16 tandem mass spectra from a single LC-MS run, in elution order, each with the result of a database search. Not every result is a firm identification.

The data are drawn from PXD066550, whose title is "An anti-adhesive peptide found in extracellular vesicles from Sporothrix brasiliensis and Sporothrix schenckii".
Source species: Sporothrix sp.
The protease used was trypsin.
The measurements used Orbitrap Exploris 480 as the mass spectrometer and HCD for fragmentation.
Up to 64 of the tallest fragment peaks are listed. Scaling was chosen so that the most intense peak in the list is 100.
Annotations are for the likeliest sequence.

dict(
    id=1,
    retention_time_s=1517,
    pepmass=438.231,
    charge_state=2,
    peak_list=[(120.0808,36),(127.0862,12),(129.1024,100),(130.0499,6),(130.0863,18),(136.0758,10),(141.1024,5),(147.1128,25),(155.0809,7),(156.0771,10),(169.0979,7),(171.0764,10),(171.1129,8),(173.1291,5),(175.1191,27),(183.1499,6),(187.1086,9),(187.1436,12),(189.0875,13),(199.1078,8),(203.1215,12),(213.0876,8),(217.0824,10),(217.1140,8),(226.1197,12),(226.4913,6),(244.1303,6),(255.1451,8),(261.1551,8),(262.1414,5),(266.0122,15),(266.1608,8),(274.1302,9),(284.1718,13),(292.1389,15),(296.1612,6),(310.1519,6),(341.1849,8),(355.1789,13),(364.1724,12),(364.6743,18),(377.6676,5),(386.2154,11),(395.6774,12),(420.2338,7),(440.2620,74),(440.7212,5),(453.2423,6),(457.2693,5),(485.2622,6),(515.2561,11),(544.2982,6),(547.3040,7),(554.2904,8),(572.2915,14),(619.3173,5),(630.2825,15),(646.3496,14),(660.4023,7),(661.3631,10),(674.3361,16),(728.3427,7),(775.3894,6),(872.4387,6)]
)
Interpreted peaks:
| m/z | ion |
|---|---|
| 147.1128 | y1 +K |
| 262.1414 | y2 +D |
| 547.3040 | y5 +ATL |
| 129.1024 | y1-H2O |
| 130.0863 | y1-NH3 |
| 244.1303 | y2-H2O |
Best candidate: DRGATLDK, probability 0.55; else VEADELAK picked at isotope +1, probability 0.10; else other, probability 0.35
More than one peptide fits the precursor and some of the fragments.

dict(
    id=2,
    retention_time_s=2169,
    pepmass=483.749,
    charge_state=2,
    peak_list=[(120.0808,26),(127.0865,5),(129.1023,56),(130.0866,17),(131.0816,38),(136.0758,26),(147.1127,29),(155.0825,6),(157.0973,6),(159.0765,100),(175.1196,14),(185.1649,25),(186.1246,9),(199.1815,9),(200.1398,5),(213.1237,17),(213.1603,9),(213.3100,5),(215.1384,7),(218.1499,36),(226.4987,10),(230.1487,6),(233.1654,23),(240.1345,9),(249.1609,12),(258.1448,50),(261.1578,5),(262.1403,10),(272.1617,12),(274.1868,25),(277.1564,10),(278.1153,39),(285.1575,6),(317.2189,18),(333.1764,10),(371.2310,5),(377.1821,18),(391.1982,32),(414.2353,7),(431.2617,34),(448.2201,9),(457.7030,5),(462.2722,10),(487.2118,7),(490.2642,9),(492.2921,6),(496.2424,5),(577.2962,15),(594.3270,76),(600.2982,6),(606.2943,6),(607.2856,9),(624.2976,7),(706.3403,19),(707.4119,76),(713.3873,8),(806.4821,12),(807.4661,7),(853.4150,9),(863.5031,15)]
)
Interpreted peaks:
| m/z | ion |
|---|---|
| 175.1196 | y1 +R |
| 274.1868 | y2 +V |
| 490.2642 | y4 +TD |
| 577.2962 | y5 +S |
| 706.3403 | y6 +E |
| 853.4150 | y7 +F |
| 261.1578 | b2 +LF |
| 233.1654 | a2 |
| 120.0808 | imm. F |
Best candidate: LFESTDVR, probability 0.90
Monoisotopic mass: 965.4818 Da | Share of listed intensity explained: 13% | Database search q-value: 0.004
Probably mixed in: TGVIYNVAK (2+), giving y1 147.1127, b2 159.0765, y2 218.1499, b3 258.1448, y3 317.2189, b4 371.2310, y4 431.2617, y5 594.3270, y6 707.4119, y7 806.4821, y8 863.5031

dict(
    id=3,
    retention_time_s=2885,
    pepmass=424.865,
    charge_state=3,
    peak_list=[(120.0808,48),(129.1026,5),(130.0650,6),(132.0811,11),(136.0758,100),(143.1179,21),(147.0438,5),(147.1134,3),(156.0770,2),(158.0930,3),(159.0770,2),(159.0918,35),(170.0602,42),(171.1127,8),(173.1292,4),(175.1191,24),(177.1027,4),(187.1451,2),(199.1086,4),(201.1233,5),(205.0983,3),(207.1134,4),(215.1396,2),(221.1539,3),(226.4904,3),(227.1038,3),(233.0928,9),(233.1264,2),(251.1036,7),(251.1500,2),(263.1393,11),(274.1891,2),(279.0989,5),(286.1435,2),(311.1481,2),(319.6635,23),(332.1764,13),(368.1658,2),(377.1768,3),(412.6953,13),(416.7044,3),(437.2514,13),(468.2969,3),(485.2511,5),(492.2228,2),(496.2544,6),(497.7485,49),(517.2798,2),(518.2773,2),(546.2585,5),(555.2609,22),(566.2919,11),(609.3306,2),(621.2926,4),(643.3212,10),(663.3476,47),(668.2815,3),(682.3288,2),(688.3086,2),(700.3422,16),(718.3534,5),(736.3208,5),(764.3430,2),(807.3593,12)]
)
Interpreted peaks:
| m/z | ion |
|---|---|
| 175.1191 | y1 +R |
| 319.6635 | y4++ +C[Carbamidomethyl]FR |
| 377.1768 | y5++ +D |
| 412.6953 | y6++ +A |
| 497.7485 | y8++ +GI |
| 555.2609 | y9++ +D |
| 279.0989 | b2 +YD |
| 158.0930 | y1-NH3 |
| 621.2926 | y4-NH3 |
| 311.1481 | y4-NH3++ |
| 736.3208 | y5-NH3 |
| 807.3593 | y6-NH3 |
| 546.2585 | y9-H2O++ |
| 251.1036 | a2 |
| 143.1179 | GI-CO internal |
| 171.1127 | GI internal |
| 120.0808 | imm. F |
| 136.0758 | imm. Y |
Best candidate: YDGIADC[Carbamidomethyl]FRR, probability 0.95
Monoisotopic mass: 1271.5717 Da | Share of listed intensity explained: 51% | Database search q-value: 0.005

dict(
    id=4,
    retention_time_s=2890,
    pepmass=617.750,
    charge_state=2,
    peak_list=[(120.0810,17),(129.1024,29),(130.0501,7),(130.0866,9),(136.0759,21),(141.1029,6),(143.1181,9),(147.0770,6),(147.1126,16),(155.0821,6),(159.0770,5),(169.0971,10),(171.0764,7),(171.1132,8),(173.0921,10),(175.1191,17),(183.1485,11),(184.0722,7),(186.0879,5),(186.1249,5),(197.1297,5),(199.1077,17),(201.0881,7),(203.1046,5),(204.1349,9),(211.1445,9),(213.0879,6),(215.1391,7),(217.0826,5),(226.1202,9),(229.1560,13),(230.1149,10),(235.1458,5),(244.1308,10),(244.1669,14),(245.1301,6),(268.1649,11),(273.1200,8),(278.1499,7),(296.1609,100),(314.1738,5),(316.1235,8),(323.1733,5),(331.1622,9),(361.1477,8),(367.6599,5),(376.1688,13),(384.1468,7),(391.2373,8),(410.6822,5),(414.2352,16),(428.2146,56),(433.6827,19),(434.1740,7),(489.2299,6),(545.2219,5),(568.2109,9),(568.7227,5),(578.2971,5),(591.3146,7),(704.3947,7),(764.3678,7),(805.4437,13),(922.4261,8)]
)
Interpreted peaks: no assignments
Best candidate: none found

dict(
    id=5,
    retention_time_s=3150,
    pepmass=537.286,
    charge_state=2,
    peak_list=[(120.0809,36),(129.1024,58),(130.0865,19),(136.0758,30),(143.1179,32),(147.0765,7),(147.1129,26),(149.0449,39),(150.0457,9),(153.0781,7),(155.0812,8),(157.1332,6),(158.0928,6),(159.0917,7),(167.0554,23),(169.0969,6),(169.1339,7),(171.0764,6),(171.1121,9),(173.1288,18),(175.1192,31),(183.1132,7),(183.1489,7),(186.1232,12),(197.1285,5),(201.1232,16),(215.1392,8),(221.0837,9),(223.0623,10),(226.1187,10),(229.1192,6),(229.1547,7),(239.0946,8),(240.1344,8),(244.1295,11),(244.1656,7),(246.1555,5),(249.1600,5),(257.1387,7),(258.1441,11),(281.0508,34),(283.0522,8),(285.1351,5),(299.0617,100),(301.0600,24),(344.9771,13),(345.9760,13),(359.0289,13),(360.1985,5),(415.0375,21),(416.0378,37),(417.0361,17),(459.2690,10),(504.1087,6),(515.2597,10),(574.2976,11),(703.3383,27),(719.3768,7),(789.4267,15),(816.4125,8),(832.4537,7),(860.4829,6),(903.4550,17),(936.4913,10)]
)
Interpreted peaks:
| m/z | ion |
|---|---|
| 175.1192 | y1 +R |
| 360.1985 | y3 +AN |
| 459.2690 | y4 +V |
| 574.2976 | y5 +D |
| 703.3383 | y6 +E |
| 816.4125 | y7 +I |
| 903.4550 | y8 +S |
| 171.1121 | b2 +GL |
| 258.1441 | b3 +S |
| 158.0928 | y1-NH3 |
| 240.1344 | b3-H2O |
| 143.1179 | a2 |
Best candidate: GLSIEDVANR, probability 0.95
Monoisotopic mass: 1072.5513 Da | Share of listed intensity explained: 18% | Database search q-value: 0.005

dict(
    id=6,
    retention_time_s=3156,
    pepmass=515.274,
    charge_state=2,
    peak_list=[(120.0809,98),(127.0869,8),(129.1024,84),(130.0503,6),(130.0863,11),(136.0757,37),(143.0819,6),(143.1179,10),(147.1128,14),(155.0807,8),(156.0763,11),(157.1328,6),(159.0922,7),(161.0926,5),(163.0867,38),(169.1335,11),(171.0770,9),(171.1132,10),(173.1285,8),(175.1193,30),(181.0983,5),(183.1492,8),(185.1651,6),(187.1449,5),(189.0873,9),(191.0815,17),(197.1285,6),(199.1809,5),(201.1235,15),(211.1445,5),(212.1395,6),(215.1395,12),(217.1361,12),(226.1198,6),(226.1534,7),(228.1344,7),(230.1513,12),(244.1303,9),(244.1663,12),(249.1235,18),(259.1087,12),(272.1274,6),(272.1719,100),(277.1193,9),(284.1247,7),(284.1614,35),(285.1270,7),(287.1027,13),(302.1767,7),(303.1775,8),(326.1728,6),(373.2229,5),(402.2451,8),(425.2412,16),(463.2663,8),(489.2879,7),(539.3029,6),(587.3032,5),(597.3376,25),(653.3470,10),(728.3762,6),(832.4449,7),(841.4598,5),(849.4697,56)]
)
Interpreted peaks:
| m/z | ion |
|---|---|
| 175.1193 | y1 +R |
| 272.1719 | y2 +P |
| 597.3376 | y5 +PID |
| 728.3762 | y6 +M |
| 841.4598 | y7 +L |
| 189.0873 | b2 +ST |
| 171.0770 | b2-H2O |
| 284.1614 | b3-H2O |
| 161.0926 | a2 |
| 326.1728 | PID internal |
Best candidate: STLMPIDPR, probability 0.80; else other, probability 0.20

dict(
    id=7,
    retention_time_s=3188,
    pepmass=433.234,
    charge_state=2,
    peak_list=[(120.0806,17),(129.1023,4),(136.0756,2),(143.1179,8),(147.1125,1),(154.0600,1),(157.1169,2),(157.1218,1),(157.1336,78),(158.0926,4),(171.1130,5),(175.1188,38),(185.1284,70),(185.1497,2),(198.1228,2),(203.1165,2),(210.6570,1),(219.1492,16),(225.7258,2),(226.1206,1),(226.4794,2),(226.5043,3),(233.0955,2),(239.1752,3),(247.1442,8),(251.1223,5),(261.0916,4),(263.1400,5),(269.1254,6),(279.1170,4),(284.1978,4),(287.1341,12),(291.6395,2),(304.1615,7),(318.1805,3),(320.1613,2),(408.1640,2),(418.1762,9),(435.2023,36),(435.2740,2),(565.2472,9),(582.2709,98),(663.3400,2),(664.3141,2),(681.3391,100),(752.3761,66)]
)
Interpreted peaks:
| m/z | ion |
|---|---|
| 175.1188 | y1 +R |
| 304.1615 | y2 +E |
| 435.2023 | y3 +M |
| 582.2709 | y4 +F |
| 291.6395 | y4++ |
| 681.3391 | y5 +V |
| 752.3761 | y6 +A |
| 185.1284 | b2 +LA |
| 284.1978 | b3 +V |
| 158.0926 | y1-NH3 |
| 287.1341 | y2-NH3 |
| 418.1762 | y3-NH3 |
| 565.2472 | y4-NH3 |
| 664.3141 | y5-NH3 |
| 157.1336 | a2 |
| 143.1179 | AV-CO internal |
| 171.1130 | AV internal |
| 219.1492 | VF-CO internal |
| 233.0955 | ME-CO internal |
| 247.1442 | VF internal |
| 251.1223 | FM-CO internal |
| 261.0916 | ME internal |
| 279.1170 | FM internal |
| 318.1805 | AVF internal |
| 120.0806 | imm. F |
Best candidate: LAVFMER, probability 0.95
Monoisotopic mass: 864.4528 Da | Share of listed intensity explained: 93% | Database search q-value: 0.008

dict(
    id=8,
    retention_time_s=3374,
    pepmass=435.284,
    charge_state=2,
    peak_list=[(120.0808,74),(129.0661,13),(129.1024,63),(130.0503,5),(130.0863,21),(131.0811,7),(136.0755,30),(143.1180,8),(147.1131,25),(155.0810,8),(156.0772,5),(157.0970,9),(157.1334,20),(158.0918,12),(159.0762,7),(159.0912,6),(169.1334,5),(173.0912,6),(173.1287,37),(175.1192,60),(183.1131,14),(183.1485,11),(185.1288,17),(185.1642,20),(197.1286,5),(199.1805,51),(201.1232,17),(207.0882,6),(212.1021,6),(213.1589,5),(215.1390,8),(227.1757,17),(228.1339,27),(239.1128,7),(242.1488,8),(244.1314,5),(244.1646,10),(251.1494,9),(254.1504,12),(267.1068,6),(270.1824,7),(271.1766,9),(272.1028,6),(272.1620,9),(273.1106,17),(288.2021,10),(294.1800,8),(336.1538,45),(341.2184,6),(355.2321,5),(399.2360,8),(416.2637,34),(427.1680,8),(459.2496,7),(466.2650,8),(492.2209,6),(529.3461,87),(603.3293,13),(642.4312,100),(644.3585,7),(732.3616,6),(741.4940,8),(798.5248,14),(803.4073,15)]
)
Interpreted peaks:
| m/z | ion |
|---|---|
| 175.1192 | y1 +R |
| 288.2021 | y2 +L |
| 416.2637 | y3 +Q |
| 529.3461 | y4 +L |
| 642.4312 | y5 +L |
| 741.4940 | y6 +V |
| 228.1339 | b2 +QV |
| 341.2184 | b3 +L |
| 158.0918 | y1-NH3 |
| 271.1766 | y2-NH3 |
| 399.2360 | y3-NH3 |
| 355.2321 | LLQ internal |
Best candidate: QVLLQLR, probability 0.98
Monoisotopic mass: 868.5494 Da | Share of listed intensity explained: 33% | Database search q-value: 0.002

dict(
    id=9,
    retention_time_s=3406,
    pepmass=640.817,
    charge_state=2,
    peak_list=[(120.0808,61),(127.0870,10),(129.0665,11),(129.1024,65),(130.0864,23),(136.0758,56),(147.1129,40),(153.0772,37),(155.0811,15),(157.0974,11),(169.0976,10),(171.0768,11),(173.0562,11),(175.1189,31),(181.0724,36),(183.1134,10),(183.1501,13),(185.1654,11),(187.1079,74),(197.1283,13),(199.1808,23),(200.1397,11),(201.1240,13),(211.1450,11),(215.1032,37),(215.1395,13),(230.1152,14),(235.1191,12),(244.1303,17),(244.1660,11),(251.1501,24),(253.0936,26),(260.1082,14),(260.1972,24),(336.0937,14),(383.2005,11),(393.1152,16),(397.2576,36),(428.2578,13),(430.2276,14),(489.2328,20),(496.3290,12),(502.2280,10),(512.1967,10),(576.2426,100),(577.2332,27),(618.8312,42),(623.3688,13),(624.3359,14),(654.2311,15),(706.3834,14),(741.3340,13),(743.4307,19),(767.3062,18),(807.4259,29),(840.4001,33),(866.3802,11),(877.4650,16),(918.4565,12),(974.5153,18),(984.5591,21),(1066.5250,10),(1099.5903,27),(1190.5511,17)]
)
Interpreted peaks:
| m/z | ion |
|---|---|
| 147.1129 | y1 +K |
| 706.3834 | y6 |
| 807.4259 | y7 +T |
| 1066.5250 | y9 +MQ |
| 215.1032 | b2 +DV |
| 129.1024 | y1-H2O |
| 130.0864 | y1-NH3 |
| 743.4307 | y7-CH4SO |
| 918.4565 | y8-NH3 |
| 187.1079 | a2 |
Best candidate: DVMQTGIM[Oxidation]LEK, probability 0.70; else other, probability 0.30

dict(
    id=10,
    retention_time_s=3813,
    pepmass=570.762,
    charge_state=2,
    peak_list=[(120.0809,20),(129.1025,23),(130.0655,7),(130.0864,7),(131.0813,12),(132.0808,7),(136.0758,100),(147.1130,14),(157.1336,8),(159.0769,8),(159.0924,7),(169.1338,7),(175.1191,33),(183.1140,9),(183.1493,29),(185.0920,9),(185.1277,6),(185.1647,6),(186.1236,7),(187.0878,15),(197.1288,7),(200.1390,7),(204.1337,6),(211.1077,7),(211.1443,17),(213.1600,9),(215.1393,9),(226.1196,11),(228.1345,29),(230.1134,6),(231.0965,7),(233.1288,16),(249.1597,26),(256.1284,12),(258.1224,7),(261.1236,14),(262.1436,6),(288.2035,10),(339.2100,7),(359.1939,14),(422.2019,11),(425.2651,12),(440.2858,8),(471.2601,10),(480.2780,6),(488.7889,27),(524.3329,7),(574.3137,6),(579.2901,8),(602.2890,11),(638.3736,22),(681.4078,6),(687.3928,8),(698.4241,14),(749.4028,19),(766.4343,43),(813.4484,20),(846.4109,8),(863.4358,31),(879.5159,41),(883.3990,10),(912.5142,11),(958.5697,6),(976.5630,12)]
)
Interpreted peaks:
| m/z | ion |
|---|---|
| 147.1130 | y1 +K |
| 204.1337 | y2 +G |
| 883.3990 | y8 |
| 258.1224 | b2 +AW |
| 129.1025 | y1-H2O |
| 130.0864 | y1-NH3 |
| 186.1236 | y2-H2O |
| 120.0809 | imm. F |
| 159.0924 | imm. W |
Best candidate: AWDFSC[Carbamidomethyl]AVGK, probability 0.50; else other, probability 0.50

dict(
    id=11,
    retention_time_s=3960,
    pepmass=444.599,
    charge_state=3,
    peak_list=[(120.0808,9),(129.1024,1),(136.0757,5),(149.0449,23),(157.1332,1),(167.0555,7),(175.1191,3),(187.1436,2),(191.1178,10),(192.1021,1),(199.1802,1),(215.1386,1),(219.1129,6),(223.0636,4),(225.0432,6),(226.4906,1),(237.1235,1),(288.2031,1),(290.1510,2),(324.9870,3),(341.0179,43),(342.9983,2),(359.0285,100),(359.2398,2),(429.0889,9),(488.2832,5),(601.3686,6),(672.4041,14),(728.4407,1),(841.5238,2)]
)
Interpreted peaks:
| m/z | ion |
|---|---|
| 175.1191 | y1 +R |
| 288.2031 | y2 +I |
| 157.1332 | a2 |
Best candidate: IAHPNVAEVLIR, probability 0.40; else other, probability 0.60

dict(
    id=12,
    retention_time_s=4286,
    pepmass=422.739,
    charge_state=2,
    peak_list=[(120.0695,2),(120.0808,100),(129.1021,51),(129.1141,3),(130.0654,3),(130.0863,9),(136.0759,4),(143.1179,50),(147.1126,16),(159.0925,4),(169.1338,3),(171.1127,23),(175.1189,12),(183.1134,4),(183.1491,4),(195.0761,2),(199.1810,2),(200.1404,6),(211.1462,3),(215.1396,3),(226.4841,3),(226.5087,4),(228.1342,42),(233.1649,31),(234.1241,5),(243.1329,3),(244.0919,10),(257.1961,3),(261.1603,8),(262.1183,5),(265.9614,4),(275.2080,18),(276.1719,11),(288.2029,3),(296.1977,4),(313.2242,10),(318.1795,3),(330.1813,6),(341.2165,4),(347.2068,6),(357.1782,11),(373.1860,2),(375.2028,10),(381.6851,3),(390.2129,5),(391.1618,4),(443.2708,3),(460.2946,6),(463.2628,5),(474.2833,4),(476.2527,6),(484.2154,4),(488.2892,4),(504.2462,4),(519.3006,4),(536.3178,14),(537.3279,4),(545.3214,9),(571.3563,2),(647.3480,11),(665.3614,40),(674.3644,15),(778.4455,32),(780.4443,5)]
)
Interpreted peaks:
| m/z | ion |
|---|---|
| 175.1189 | y1 +R |
| 288.2029 | y2 +L |
| 474.2833 | y3 +W |
| 545.3214 | y4 +A |
| 674.3644 | y5 +E |
| 171.1127 | b2 +GL |
| 143.1179 | a2 |
| 129.1141 | imm. R |
| 159.0925 | imm. W |
Best candidate: GLEAWLR, probability 0.30; else GLEAWIR, probability 0.30; else other, probability 0.40
The sequence fits with Ile and with Leu.
Probably mixed in: LGGLFLENFKK (3+), giving y1 147.1126, b3 228.1342, y2 275.2080, b4 341.2165, b5 488.2892, y4 536.3178, y5 665.3614, y6 778.4455

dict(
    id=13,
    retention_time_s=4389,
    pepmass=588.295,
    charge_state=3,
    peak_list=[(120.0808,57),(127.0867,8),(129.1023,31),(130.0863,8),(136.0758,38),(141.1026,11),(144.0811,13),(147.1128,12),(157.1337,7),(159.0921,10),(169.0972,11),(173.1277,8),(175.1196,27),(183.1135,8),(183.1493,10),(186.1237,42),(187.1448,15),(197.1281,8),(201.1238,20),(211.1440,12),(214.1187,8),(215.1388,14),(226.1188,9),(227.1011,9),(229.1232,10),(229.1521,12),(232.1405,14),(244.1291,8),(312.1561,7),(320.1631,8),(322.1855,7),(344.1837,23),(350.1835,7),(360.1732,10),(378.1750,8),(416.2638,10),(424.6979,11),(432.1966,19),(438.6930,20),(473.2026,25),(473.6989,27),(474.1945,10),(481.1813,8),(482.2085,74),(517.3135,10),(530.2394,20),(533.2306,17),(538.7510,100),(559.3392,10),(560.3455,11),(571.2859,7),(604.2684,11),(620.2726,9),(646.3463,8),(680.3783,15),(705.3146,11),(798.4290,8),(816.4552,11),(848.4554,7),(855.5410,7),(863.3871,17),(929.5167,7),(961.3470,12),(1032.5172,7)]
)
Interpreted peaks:
| m/z | ion |
|---|---|
| 175.1196 | y1 +R |
| 232.1405 | y2 +G |
| 533.2306 | y5 +GED |
| 604.2684 | y6 +A |
| 705.3146 | y7 +T |
| 929.5167 | b8 |
| 798.4290 | b7-H2O |
| 120.0808 | imm. F |
Best candidate: RPNLFTSLETAGEDGR, probability 0.75; else other, probability 0.25

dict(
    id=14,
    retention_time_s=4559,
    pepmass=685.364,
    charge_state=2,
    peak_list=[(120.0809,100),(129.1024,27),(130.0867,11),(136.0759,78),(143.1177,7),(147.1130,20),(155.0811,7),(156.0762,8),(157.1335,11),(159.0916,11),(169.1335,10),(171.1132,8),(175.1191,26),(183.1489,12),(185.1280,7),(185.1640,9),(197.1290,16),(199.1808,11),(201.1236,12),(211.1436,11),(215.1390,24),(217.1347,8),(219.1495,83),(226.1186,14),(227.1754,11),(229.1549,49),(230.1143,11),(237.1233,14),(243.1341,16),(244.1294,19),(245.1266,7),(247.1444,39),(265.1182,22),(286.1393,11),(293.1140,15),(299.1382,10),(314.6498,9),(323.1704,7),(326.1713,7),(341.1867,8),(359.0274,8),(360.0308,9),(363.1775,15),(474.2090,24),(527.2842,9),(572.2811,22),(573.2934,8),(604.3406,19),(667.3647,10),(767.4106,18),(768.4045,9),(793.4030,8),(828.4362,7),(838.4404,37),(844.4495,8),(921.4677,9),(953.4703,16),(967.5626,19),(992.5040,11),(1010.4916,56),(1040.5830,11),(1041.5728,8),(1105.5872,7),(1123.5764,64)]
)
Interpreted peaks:
| m/z | ion |
|---|---|
| 175.1191 | y1 +R |
| 604.3406 | y5 |
| 767.4106 | y6 +Y |
| 838.4404 | y7 +A |
| 953.4703 | y8 +D |
| 1010.4916 | y9 +G |
| 1123.5764 | y10 +L |
| 247.1444 | b2 +FV |
| 245.1266 | y2-NH3 |
| 219.1495 | a2 |
| 143.1177 | LG-CO internal |
| 171.1132 | LG internal |
| 201.1236 | LS internal |
| 230.1143 | TQ internal |
| 237.1233 | YT-CO internal |
| 265.1182 | YT internal |
| 286.1393 | LGD internal |
| 120.0809 | imm. F |
| 136.0759 | imm. Y |
Best candidate: FVLGDAYTQLSR, probability 0.98
Monoisotopic mass: 1368.7038 Da | Share of listed intensity explained: 53% | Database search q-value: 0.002

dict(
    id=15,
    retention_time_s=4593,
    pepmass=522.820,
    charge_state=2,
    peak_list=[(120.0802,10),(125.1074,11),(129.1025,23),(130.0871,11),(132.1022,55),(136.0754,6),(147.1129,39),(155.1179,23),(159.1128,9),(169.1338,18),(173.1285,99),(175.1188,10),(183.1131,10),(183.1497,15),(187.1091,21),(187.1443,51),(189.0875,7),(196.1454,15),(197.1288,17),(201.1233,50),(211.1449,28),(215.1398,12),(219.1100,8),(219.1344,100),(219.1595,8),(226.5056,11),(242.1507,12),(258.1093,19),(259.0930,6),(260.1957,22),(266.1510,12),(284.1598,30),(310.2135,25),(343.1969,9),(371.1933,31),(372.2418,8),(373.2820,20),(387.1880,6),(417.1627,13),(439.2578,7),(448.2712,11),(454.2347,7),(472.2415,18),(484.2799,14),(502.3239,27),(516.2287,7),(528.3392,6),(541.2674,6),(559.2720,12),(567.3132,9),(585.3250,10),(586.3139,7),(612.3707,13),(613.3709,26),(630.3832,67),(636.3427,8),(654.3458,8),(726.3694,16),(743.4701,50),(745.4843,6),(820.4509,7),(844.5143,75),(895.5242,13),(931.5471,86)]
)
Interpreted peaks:
| m/z | ion |
|---|---|
| 147.1129 | y1 +K |
| 260.1957 | y2 +L |
| 373.2820 | y3 +L |
| 502.3239 | y4 +E |
| 630.3832 | y5 +Q |
| 743.4701 | y6 +I |
| 844.5143 | y7 +T |
| 931.5471 | y8 +S |
| 201.1233 | b2 +LS |
| 129.1025 | y1-H2O |
| 130.0871 | y1-NH3 |
| 612.3707 | y5-H2O |
| 183.1131 | b2-H2O |
| 284.1598 | b3-H2O |
| 654.3458 | b6-H2O |
| 173.1285 | a2 |
| 187.1443 | TI-CO internal |
| 189.0875 | ST internal |
| 197.1288 | TI-H2O internal |
| 215.1398 | TI internal |
| 242.1507 | IQ internal |
| 258.1093 | QE internal |
| 343.1969 | TIQ internal |
| 371.1933 | IQE internal |
| 472.2415 | TIQE internal |
| 484.2799 | IQEL internal |
Best candidate: LSTIQELLK, probability 0.99
Monoisotopic mass: 1043.6227 Da | Share of listed intensity explained: 59% | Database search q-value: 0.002

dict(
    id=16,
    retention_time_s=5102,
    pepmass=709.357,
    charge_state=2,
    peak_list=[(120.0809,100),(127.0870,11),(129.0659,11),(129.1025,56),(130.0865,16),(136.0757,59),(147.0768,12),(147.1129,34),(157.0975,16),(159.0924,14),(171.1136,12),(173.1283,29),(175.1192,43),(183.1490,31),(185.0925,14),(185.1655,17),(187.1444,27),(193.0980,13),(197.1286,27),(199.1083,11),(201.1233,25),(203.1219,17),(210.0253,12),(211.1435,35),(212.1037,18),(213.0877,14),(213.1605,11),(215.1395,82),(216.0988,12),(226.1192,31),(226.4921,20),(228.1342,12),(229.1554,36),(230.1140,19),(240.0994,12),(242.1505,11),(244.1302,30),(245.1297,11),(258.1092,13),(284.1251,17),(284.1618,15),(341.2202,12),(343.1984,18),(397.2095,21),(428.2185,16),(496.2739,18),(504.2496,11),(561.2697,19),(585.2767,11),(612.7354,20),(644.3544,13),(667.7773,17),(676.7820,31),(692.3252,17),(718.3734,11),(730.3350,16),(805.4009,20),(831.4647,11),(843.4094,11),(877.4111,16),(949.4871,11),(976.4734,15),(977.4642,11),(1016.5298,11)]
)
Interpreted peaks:
| m/z | ion |
|---|---|
| 147.1129 | y1 +K |
| 504.2496 | y4 +PME |
| 561.2697 | y5 +G |
| 805.4009 | y7 +LM |
| 129.1025 | y1-H2O |
| 130.0865 | y1-NH3 |
| 215.1395 | a2 |
Best candidate: ELEQLLMGPMEK, probability 0.50; else other, probability 0.50